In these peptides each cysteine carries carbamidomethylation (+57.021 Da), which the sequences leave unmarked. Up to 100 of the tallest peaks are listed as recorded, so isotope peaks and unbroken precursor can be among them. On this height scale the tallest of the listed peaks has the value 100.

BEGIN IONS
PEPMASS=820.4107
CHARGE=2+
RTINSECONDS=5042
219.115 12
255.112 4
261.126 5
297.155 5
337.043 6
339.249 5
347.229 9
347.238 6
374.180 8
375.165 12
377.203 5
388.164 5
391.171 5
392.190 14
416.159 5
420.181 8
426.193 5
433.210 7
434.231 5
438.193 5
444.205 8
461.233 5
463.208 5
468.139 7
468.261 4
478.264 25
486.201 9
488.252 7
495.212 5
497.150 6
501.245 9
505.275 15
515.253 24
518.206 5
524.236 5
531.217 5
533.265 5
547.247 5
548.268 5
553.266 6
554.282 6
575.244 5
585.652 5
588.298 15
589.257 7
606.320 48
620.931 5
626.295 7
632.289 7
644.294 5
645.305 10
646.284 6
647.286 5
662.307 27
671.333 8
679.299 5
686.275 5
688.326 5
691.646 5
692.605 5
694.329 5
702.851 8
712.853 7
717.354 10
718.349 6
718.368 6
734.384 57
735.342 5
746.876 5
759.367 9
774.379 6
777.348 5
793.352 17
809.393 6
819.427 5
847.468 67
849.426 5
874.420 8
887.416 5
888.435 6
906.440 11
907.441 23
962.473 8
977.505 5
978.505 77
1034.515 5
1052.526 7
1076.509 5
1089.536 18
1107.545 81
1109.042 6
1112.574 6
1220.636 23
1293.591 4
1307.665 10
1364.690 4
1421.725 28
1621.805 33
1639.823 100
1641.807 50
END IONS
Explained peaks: y3 at 347.229; y4 at 478.264; y5 at 606.320; y6 at 734.384; y7 at 847.468; y8 at 978.505; y9 at 1107.545; y9^2+ at 554.282; y10 at 1220.636; y11 at 1307.665; y12 at 1364.690; y13 at 1421.725; y14^2+ at 746.876; b2 at 219.115; b5 at 420.181; b6 at 533.265; b7 at 662.307; b8 at 793.352; b9 at 906.440; b10 at 1034.515; b12 at 1293.591; y4-NH3 at 461.233; y6-NH3 at 717.354; y9-H2O at 1089.536; y13-NH3^2+ at 702.851; b6-H2O at 515.253; b7-H2O at 644.294; b9-H2O at 888.435; a5 at 392.190; a6 at 505.275; prec at 1639.823; internal QQM at 388.164; internal MLQQ at 501.245
Peptide: FAGGSLEMLQQMISK
Est. probability: 99%
Also possible: none
Molecular formula: C71H118N18O22S2 | Calculated mass: 1638.8109 Da | Bond coverage: 12 of 14 | Taxon: Bos taurus | Measured neutral mass: 1638.807 Da | Order not fixed by the main ion series: I13-K15

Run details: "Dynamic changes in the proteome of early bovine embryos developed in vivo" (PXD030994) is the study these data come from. Organism of origin: Bos taurus. Digestion was done with trypsin. Data acquired on timsTOF Pro.